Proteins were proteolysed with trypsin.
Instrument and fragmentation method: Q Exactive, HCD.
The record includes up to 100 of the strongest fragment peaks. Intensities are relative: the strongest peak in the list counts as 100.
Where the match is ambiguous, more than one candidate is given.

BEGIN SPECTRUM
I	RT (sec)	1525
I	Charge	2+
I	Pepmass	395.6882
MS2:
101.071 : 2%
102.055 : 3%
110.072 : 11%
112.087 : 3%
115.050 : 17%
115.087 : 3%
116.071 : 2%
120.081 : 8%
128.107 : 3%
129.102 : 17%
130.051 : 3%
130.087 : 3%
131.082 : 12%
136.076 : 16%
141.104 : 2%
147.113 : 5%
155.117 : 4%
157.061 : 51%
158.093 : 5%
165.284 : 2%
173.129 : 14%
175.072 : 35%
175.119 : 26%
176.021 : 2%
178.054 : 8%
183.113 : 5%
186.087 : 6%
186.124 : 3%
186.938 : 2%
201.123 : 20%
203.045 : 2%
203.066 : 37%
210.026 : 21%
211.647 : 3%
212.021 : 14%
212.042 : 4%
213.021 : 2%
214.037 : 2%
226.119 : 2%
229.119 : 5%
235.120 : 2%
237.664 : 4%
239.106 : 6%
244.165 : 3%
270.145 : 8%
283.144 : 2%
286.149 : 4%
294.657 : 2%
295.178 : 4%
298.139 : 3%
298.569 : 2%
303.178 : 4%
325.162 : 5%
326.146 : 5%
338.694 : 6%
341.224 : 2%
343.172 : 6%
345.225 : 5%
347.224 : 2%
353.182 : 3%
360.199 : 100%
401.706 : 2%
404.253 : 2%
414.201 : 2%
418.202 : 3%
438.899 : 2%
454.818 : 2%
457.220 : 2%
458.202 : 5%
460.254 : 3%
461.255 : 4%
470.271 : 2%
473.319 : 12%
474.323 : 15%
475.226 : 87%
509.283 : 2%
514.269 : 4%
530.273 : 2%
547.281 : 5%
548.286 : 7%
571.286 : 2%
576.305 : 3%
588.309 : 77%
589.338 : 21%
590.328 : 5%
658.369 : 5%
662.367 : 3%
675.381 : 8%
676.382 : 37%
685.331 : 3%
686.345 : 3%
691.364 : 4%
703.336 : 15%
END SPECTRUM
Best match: SDLDGQR (99%)
Formula: C30H51N11O14; Error: +0.2 ppm; Explained intensity: 49%; Cleavages seen: 6 of 6
Annotation: 175.119 y1, 303.178 y2, 360.199 y3, 475.226 y4, 588.309 y5, 294.657 y5 2+, 703.336 y6, 203.066 b2, 158.093 y1-NH3, 286.149 y2-NH3, 343.172 y3-NH3, 457.220 y4-H2O, 458.202 y4-NH3, 571.286 y5-NH3, 685.331 y6-H2O, 298.139 b3-H2O, 175.072 a2, 186.087 GQ internal, 201.123 DL-CO internal, 229.119 DL internal, 414.201 LDGQ internal, 101.071 imm Q, 112.087 imm R-NH3